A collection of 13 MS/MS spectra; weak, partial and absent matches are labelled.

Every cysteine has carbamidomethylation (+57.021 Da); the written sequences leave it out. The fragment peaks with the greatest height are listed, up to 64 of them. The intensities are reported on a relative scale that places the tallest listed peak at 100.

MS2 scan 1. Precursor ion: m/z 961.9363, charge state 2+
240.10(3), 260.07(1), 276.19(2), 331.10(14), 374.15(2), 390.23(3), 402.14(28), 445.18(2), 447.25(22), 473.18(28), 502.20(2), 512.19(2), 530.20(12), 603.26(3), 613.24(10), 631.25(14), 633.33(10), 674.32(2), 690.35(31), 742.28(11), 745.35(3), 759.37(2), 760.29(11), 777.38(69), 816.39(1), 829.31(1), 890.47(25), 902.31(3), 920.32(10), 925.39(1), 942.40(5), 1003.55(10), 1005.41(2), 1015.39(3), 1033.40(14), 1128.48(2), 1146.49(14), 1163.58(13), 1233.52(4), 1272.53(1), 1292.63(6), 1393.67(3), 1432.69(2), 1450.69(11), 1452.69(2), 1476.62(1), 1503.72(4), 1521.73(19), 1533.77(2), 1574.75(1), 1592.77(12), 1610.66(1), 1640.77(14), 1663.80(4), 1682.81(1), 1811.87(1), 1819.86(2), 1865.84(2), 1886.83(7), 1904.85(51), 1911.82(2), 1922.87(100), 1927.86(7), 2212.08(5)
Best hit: MAS[Dehydrated]CDRGCLLSPGEIM[Oxidation]K
Certainty: unlikely
Not ruled out: MASCD[Dehydrated]RGCLLSP[Oxidation]GEIMK [unlikely]; MASCD[Dehydrated]RGCLLSPGEIM[Oxidation]K [unlikely]
Measured neutral mass: 1921.858 Da
Assignments (best match): 690.35 (y6), 742.28 (b7-H2O), 759.37 (y7-H2O), 760.29 (b7), 777.38 (y7), 890.47 (y8), 902.31 (b8-H2O), 920.32 (b8), 1003.55 (y9), 1005.41 (a9), 1015.39 (b9-H2O), 1033.40 (b9), 1128.48 (b10-H2O), 1146.49 (b10), 1163.58 (y10), 1233.52 (b11), 1922.87 (p)

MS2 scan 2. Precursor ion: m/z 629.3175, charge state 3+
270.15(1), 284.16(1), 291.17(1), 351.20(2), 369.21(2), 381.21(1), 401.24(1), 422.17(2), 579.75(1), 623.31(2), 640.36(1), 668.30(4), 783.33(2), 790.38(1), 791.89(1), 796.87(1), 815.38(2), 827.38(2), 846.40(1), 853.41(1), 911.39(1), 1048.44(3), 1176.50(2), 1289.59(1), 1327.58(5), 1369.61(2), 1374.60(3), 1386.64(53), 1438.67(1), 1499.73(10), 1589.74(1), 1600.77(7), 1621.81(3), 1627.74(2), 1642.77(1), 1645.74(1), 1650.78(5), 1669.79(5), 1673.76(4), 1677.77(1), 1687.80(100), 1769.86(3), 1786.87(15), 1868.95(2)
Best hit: unassigned
Measured neutral mass: 1884.931 Da

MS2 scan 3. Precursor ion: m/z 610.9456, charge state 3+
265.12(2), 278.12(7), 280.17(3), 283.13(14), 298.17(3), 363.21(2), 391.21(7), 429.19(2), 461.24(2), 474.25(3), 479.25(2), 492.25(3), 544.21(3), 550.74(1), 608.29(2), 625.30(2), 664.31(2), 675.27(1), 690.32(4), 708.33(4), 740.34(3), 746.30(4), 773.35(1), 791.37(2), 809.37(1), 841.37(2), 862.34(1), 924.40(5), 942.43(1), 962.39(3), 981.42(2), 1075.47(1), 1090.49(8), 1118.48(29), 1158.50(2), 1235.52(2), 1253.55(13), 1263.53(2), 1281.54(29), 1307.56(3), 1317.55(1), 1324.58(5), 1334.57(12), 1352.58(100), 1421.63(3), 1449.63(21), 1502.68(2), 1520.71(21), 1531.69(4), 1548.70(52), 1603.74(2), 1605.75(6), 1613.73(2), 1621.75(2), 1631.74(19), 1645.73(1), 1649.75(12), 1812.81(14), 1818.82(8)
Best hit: no peptide assigned
Measured neutral mass: 1829.815 Da

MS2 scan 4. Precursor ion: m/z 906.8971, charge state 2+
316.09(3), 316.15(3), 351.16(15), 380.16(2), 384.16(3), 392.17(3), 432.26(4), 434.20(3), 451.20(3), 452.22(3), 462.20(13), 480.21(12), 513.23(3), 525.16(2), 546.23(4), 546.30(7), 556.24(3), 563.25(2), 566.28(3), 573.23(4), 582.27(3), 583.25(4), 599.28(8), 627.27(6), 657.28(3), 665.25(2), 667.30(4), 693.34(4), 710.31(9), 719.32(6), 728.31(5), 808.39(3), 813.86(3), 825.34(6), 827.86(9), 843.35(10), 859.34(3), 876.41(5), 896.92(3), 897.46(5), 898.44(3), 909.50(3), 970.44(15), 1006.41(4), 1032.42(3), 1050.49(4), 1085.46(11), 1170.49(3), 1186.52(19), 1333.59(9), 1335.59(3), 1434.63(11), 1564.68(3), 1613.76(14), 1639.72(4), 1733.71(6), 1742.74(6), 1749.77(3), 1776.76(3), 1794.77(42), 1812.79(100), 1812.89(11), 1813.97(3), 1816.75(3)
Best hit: ASGYTFTDYNM[Oxidation]NWVK
Certainty: likely
Measured neutral mass: 1811.780 Da
Assignments: 432.26 (y3), 462.20 (b5-H2O), 480.21 (b5), 513.23 (internal-YTFT), 546.30 (y4), 599.28 (a6), 627.27 (b6), 667.30 (y10++), 693.34 (y5), 710.31 (b7-H2O), 728.31 (b7), 825.34 (b8-H2O), 827.86 (y13++), 843.35 (b8), 970.44 (y7), 1006.41 (b9), 1085.46 (y8), 1186.52 (y9), 1333.59 (y10), 1434.63 (y11), 1812.79 (p)

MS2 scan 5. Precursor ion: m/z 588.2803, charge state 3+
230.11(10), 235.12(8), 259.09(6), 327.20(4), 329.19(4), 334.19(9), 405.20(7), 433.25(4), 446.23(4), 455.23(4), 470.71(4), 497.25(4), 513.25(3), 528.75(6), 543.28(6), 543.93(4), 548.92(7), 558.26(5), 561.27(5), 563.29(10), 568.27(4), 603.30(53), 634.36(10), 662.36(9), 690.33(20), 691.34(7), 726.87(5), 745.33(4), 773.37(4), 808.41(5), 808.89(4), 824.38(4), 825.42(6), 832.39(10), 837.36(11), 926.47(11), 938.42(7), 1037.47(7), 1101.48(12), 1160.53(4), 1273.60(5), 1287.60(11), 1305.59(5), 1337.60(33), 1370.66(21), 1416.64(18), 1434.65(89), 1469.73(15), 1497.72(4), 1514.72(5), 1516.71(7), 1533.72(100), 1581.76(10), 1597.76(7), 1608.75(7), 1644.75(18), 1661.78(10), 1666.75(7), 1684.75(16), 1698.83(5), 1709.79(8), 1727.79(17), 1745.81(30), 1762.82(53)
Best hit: TQVPHVYTM[Oxidation]SPTKEE
Certainty: confident
Theoretical neutral mass: 1761.8244 Da; Error: -3.0 ppm; Share of listed intensity explained: 75%; Cleavages seen: 11 of 14; Measured neutral mass: 1761.819 Da
Assignments: 230.11 (b2), 235.12 (internal-PH), 259.09 (y2-H2O), 327.20 (internal-PTK), 329.19 (b3), 334.19 (internal-VPH), 405.20 (y3), 433.25 (internal-VPHV), 455.23 (b8-NH3++), 497.25 (internal-PHVY), 528.75 (b9-NH3++), 563.29 (b5), 603.30 (y5), 634.36 (a6), 662.36 (b6), 690.33 (y6), 745.33 (internal-PHVYTM[Oxidation]), 773.37 (y7-CH4SO), 825.42 (b7), 837.36 (y7), 926.47 (b8), 938.42 (y8), 1037.47 (y9-CH4SO), 1101.48 (y9), 1160.53 (b10), 1273.60 (y11-CH4SO), 1337.60 (y11), 1370.66 (y12-CH4SO), 1416.64 (y12-H2O), 1434.65 (y12), 1469.73 (b13-NH3), 1516.71 (y13-NH3), 1533.72 (y13), 1597.76 (b14-H2O), 1644.75 (y14-NH3), 1661.78 (y14), 1762.82 (p)

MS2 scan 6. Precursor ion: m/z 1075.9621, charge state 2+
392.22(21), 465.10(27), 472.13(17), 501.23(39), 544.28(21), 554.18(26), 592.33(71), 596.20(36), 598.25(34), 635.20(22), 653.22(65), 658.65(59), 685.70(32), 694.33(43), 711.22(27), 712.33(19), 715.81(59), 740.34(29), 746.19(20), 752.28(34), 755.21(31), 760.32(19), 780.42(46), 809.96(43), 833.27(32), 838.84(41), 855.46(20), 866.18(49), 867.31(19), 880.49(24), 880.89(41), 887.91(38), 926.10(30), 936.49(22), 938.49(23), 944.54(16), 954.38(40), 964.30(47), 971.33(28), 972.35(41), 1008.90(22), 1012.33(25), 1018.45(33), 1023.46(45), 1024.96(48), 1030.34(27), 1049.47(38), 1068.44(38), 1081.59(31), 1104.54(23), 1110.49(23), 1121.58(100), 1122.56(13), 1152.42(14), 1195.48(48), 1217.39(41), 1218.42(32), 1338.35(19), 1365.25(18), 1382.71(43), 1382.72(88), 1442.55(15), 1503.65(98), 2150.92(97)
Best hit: MTAEDSTTAM[Oxidation]NSDPTVGSSTK[Label:2H(4)]
Certainty: unlikely
Not ruled out: M[Oxidation]TAEDSTTAMNSDPTVGSSTK[Label:2H(4)] [unlikely]
Measured neutral mass: 2149.910 Da
Assignments (best match): 780.42 (y8), 1152.42 (b11-NH3)

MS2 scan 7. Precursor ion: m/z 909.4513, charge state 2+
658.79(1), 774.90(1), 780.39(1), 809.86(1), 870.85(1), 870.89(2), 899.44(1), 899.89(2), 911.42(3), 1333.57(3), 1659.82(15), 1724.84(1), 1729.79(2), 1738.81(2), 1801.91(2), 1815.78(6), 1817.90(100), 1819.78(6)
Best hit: TGPP[Oxidation]GPSGITGPP[Oxidation]GPP[Oxidation]GAAGK
Certainty: unlikely
Measured neutral mass: 1816.888 Da
Assignments: 780.39 (b9), 1659.82 (y19), 1817.90 (p)

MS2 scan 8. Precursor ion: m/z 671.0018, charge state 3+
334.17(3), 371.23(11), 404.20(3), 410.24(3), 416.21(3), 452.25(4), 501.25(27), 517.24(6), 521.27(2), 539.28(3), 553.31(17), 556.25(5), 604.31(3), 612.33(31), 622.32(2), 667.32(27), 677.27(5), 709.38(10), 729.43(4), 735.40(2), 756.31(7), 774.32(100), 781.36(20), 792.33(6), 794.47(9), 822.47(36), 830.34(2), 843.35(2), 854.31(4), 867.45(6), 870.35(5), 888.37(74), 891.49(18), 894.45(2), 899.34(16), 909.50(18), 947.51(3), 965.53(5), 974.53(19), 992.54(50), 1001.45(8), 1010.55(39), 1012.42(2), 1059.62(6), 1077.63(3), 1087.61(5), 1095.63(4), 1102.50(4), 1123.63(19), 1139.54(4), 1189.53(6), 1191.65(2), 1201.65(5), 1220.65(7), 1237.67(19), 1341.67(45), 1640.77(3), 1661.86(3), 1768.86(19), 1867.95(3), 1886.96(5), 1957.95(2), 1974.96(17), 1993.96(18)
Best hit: KLEPSGPISTINPCP[Oxidation]PCK
Certainty: likely
Measured neutral mass: 2009.984 Da
Assignments: 371.23 (b3), 404.20 (y3), 416.21 (internal-STIN), 452.25 (internal-PSGPI), 517.24 (y4), 539.28 (internal-PSGPIS), 553.31 (b11-H2O++), 612.33 (b6), 677.27 (y5), 709.38 (b7), 774.32 (y6), 794.47 (a8), 822.47 (b8), 888.37 (y7), 891.49 (b9-H2O), 909.50 (b9), 992.54 (b10-H2O), 1001.45 (y8), 1010.55 (b10), 1095.63 (a11), 1102.50 (y9), 1123.63 (b11), 1189.53 (y10), 1220.65 (b12-NH3), 1237.67 (b12), 1640.77 (y15)

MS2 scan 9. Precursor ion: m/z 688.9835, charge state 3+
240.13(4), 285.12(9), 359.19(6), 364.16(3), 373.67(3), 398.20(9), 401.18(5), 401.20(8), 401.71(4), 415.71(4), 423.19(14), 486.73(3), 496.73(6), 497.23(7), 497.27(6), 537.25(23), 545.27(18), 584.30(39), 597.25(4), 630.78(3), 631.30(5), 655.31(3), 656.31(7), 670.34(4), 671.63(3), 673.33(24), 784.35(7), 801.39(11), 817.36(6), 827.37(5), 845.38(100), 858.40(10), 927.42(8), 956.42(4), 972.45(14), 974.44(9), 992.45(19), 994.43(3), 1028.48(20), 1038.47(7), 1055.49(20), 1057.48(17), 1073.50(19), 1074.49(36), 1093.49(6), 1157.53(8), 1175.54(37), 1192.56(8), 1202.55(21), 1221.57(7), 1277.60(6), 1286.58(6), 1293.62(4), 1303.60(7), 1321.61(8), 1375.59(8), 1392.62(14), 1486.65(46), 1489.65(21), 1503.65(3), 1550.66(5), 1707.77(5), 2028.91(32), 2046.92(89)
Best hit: KETWQQGNTFTCSVLHE
Certainty: confident
Theoretical neutral mass: 2063.9371 Da; Error: -4.1 ppm; Share of listed intensity explained: 54%; Cleavages seen: 13 of 16; Measured neutral mass: 2063.929 Da
Assignments: 240.13 (b2-H2O), 285.12 (y2), 359.19 (b3), 398.20 (y3), 401.18 (internal-QGNT), 401.20 (b6++), 423.19 (y7++), 486.73 (b8++), 496.73 (y8++), 497.27 (y4), 537.25 (b9++), 545.27 (b4), 584.30 (y5), 655.31 (b5-H2O), 656.31 (b5-NH3), 673.33 (b5), 784.35 (b6-NH3), 801.39 (b6), 827.37 (y7-H2O), 845.38 (y7), 858.40 (b7), 972.45 (b8), 974.44 (y8-H2O), 992.45 (y8), 1055.49 (b9-H2O), 1073.50 (b9), 1093.49 (y9), 1202.55 (b10-H2O), 1293.62 (a11), 1303.60 (b11-H2O), 1321.61 (b11), 1375.59 (y12-NH3), 1392.62 (y12), 1503.65 (y13-NH3), 1550.66 (b13-H2O)

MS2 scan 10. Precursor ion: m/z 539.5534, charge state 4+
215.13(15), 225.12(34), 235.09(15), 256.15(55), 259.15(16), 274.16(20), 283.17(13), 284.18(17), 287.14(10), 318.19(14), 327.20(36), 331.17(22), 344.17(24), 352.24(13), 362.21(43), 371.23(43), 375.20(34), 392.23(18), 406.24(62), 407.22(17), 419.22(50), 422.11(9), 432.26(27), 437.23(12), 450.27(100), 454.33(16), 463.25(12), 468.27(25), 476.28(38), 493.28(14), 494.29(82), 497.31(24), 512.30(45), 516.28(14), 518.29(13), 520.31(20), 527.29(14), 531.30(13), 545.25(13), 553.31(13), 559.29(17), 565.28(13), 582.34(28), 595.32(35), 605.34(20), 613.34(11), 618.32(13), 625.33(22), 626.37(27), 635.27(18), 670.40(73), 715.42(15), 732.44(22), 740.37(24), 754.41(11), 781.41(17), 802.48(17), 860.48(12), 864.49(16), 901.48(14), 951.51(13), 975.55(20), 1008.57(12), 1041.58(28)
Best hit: unassigned
Measured neutral mass: 2154.184 Da

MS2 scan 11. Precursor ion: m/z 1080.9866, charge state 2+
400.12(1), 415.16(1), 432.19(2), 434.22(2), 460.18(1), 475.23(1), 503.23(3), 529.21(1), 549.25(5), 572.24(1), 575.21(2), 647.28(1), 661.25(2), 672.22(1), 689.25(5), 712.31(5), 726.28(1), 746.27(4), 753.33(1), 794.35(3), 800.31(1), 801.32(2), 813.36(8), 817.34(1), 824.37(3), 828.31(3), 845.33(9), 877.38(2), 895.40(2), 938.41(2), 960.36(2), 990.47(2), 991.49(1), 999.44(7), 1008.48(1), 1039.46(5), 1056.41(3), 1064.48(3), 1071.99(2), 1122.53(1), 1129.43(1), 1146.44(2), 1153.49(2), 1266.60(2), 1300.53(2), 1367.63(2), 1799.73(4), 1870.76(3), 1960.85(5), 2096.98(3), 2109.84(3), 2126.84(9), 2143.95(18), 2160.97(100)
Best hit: LCDSKGAYLLM[Dioxidation]ESSPSQDK
Certainty: unlikely
Measured neutral mass: 2159.959 Da
Assignments: 794.35 (b14++), 877.38 (y8), 895.40 (b8), 990.47 (b9-H2O), 999.44 (b18-NH3++), 1008.48 (b9), 1071.99 (p-H2O++), 1153.49 (y10), 1266.60 (y11), 2160.97 (p)

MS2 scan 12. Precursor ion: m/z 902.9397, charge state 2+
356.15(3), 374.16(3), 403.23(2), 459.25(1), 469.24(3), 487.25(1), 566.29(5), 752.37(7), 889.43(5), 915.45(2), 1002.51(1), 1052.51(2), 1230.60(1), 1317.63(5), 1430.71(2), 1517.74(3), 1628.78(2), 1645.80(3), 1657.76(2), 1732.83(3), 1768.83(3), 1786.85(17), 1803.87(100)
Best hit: SSQNIGTNIHWYQQK at M+1
Certainty: probable
Theoretical neutral mass: 1802.8700 Da; Share of listed intensity explained: 71%; Cleavages seen: 6 of 14; Measured neutral mass: 1803.865 Da (M+1 peak)
Assignments: 403.23 (y3), 566.29 (y4), 752.37 (y5), 889.43 (y6), 915.45 (b9), 1002.51 (y7), 1052.51 (b10), 1657.76 (b14), 1803.87 (p)

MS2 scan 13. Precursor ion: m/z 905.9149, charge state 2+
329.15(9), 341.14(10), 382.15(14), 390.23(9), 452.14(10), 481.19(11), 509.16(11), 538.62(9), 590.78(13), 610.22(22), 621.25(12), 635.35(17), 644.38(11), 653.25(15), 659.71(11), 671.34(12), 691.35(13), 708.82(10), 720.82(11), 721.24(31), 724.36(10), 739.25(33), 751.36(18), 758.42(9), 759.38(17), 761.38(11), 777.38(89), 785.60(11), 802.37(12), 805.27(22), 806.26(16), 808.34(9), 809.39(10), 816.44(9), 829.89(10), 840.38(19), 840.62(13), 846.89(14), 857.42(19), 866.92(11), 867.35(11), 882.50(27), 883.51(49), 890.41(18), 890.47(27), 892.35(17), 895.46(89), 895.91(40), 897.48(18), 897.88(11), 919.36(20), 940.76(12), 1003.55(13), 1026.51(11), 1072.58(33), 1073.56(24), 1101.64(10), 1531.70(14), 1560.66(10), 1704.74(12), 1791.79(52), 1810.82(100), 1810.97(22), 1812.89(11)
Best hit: ASCDRGCLLSP[Oxidation]GEIMK at M+1
Certainty: possible
Not ruled out: ASCDRGCLLSPGEIM[Oxidation]K at M+1 [unlikely]
Measured neutral mass: 1809.815 Da (M+1 peak)
Assignments (best match): 759.38 (y7-H2O), 777.38 (y7), 890.47 (y8), 1003.55 (y9)

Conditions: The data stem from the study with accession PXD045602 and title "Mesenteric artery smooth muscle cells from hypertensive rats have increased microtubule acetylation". The sample was taken from Rattus norvegicus. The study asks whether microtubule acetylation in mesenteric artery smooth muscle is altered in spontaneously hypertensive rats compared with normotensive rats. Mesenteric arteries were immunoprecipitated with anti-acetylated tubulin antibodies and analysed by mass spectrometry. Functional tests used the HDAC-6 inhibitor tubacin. Peptides were generated by digestion with trypsin. Tandem mass spectra were obtained on timsTOF Pro. Fragments with a clear isotope pattern were recalculated as singly charged ions.